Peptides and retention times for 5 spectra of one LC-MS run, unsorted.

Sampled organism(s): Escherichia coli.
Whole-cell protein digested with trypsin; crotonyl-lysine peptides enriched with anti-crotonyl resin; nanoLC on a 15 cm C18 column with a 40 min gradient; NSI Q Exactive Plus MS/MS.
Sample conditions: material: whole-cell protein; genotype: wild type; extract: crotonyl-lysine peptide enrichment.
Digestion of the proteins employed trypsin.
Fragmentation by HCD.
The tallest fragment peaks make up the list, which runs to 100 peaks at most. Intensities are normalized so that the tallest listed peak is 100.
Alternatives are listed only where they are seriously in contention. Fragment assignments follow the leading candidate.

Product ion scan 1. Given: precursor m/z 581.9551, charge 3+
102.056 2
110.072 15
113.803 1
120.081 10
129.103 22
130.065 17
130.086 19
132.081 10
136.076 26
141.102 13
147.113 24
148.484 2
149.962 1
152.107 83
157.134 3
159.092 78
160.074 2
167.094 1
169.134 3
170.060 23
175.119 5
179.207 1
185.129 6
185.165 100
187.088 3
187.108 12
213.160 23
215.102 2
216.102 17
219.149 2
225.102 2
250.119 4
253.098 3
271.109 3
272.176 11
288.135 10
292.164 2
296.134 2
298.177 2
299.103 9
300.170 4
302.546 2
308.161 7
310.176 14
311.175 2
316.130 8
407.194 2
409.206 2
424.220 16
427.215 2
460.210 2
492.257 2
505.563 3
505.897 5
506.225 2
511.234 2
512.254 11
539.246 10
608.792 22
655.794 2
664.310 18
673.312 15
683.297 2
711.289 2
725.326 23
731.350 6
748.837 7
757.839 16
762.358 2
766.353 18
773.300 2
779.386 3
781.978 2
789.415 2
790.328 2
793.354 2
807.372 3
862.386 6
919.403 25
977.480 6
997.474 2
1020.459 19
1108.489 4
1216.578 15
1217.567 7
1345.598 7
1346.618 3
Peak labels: {"185.165": "a2", "159.092": "immonium W", "136.076": "immonium Y", "919.403": "y7", "147.113": "y1", "725.326": "y5", "213.160": "b2", "129.103": "y1-H2O", "608.792": "y9²⁺", "1020.459": "y8", "130.086": "y1-NH3", "664.310": "y10-H2O²⁺", "766.353": "y11²⁺", "424.220": "y3", "757.839": "y11-NH3²⁺", "1216.578": "y9", "673.312": "y10²⁺", "110.072": "immonium H", "310.176": "y2", "512.254": "internal WEK(cr)", "272.176": "internal LW-CO", "539.246": "y4", "288.135": "internal WE-CO", "316.130": "internal WE", "862.386": "y6", "300.170": "internal LW", "102.056": "immonium E", "492.257": "internal K(cr)TGH", "292.164": "y2-H2O", "298.177": "internal K(cr)T", "296.134": "internal TGH", "407.194": "y3-NH3", "511.234": "y11³⁺", "460.210": "y7²⁺"}
Potential peptides:
  VLWEK(cr)TGHWDNYK: near certain
RT (min): 29.2

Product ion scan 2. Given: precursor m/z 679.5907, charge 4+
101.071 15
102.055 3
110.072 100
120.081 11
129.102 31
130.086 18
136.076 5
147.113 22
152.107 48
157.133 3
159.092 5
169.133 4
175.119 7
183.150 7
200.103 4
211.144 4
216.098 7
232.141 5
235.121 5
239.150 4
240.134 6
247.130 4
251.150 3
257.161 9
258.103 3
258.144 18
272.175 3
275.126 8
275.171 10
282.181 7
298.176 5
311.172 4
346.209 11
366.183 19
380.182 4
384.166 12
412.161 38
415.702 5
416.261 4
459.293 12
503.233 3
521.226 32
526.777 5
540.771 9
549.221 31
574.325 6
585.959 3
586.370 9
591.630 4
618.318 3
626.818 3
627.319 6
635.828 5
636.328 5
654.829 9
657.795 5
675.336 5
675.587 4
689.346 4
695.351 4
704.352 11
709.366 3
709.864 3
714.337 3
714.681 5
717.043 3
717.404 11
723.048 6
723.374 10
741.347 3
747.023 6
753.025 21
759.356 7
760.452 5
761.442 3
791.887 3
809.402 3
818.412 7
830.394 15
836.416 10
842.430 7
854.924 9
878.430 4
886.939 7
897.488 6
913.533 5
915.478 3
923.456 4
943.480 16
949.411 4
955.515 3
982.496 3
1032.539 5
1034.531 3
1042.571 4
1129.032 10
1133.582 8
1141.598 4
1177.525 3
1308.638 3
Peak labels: {"110.072": "immonium H", "412.161": "b3", "521.226": "a4", "129.102": "y1-H2O", "549.221": "b4", "147.113": "y1", "753.025": "b18³⁺", "258.144": "y2-NH3", "130.086": "y1-NH3", "943.480": "b8", "830.394": "b7", "101.071": "immonium Q", "459.293": "y4", "384.166": "a3", "346.209": "y3", "120.081": "immonium F", "704.352": "y11²⁺", "1129.032": "b18²⁺", "275.171": "y2", "836.416": "y7", "257.161": "y2-H2O", "654.829": "b11²⁺", "540.771": "b9²⁺", "275.126": "internal HH", "1133.582": "y9", "282.181": "internal PLA", "759.356": "b6", "886.939": "y14²⁺", "216.098": "b5³⁺", "818.412": "y13²⁺", "183.150": "internal PL-CO", "723.048": "y18³⁺", "574.325": "y5", "627.319": "b15³⁺", "298.176": "internal TK(cr)", "714.681": "b17³⁺", "235.121": "internal HP", "136.076": "immonium Y", "415.702": "b7²⁺", "675.336": "p-NH3⁴⁺", "636.328": "y10²⁺+i", "1032.539": "y8", "635.828": "y10²⁺", "689.346": "y6", "211.144": "internal PL", "675.587": "p-NH3⁴⁺+i", "591.630": "y14³⁺", "380.182": "b6²⁺", "695.351": "y11-H2O²⁺", "200.103": "internal AQ", "878.430": "y14-NH3²⁺", "247.130": "internal HH-CO", "251.150": "internal IH", "809.402": "y13-H2O²⁺", "1308.638": "b11", "503.233": "internal HLDH", "626.818": "y10-H2O²⁺", "915.478": "a8", "741.347": "b6-H2O", "791.887": "b13²⁺"}
Potential peptides:
  (pyro)-QYHHPLAIHLDHHTK(cr)FDDIAQK: near certain
RT (min): 24.8

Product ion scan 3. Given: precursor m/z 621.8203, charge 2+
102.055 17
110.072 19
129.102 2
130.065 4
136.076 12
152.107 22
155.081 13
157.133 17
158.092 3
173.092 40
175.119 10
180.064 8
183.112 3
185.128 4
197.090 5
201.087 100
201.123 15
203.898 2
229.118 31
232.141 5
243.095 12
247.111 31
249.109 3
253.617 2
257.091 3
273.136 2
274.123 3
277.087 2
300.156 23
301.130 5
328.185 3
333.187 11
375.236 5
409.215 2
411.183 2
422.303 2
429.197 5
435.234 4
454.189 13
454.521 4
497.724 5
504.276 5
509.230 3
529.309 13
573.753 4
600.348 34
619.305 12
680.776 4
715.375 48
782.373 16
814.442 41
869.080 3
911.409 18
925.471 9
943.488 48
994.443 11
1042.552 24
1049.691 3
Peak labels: {"201.087": "b2", "943.488": "y8", "715.375": "y6", "814.442": "y7", "173.092": "a2", "600.348": "y5", "229.118": "internal EV", "1042.552": "y9", "300.156": "b3", "102.055": "immonium E", "201.123": "internal EV-CO", "529.309": "y4", "333.187": "y3", "175.119": "y1", "925.471": "y8-H2O", "232.141": "y2", "429.197": "b4", "328.185": "internal VEV", "158.092": "y1-NH3", "411.183": "b4-H2O"}
Potential peptides:
  AEVEVDAK(cr)TGR: near certain
RT (min): 9.8

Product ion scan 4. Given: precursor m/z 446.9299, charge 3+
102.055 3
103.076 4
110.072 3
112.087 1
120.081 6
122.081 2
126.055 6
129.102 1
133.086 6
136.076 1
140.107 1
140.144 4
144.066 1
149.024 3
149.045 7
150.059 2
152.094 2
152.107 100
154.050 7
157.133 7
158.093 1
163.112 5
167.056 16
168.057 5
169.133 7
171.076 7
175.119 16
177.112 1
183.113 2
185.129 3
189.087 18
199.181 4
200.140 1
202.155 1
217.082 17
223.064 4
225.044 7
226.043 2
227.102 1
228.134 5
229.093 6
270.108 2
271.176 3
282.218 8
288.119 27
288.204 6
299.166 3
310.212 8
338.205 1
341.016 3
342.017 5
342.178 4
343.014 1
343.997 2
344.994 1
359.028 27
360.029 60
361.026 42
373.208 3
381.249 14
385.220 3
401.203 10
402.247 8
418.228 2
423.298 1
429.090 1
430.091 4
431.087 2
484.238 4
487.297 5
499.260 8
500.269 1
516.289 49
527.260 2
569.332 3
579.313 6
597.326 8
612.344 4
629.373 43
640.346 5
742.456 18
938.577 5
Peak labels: {"516.289": "y4", "629.373": "y5", "288.119": "b3", "742.456": "y6", "189.087": "a2", "217.082": "b2", "175.119": "y1", "381.249": "internal ALK(cr)", "401.203": "b4", "499.260": "y4-NH3", "402.247": "y3", "597.326": "b5", "288.204": "y2", "579.313": "b5-H2O", "938.577": "y7", "342.178": "internal LNN", "612.344": "y5-NH3", "299.166": "b5²⁺", "271.176": "y2-NH3", "385.220": "y3-NH3", "569.332": "a5", "102.055": "immonium E", "373.208": "a4", "270.108": "b3-H2O", "158.093": "y1-NH3", "112.087": "immonium R-NH3", "423.298": "internal LK(cr)I"}
Potential peptides:
  SEALK(cr)ILNNIR: near certain
RT (min): 34.9

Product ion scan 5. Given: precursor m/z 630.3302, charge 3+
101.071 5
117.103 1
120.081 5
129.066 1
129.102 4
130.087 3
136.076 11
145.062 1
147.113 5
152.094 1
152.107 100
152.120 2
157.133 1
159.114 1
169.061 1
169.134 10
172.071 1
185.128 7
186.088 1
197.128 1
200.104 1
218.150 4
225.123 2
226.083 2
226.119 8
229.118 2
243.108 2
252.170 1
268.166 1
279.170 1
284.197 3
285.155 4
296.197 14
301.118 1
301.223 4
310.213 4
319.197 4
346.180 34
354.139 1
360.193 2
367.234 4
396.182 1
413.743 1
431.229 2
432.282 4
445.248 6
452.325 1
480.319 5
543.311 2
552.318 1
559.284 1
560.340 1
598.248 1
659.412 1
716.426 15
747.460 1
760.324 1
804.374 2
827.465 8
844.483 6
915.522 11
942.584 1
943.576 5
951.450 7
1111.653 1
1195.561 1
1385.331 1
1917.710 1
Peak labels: {"716.426": "y7", "915.522": "y9", "136.076": "immonium Y", "226.119": "b3-H2O", "827.465": "y8-NH3", "844.483": "y8", "101.071": "immonium Q", "147.113": "y1", "319.197": "y3", "129.102": "y1-H2O", "218.150": "y2", "285.155": "internal QGV", "432.282": "y4", "130.087": "y1-NH3", "243.108": "internal NGA", "431.229": "internal AYK(cr)", "543.311": "y5-NH3", "413.743": "y8-H2O²⁺", "560.340": "y5", "1111.653": "y10", "659.412": "y6", "760.324": "b8-H2O", "598.248": "b7-NH3", "145.062": "b2", "559.284": "internal YK(cr)AQ"}
Potential peptides:
  GSVENGAYK(cr)AQGVQLTAK: near certain
RT (min): 19.9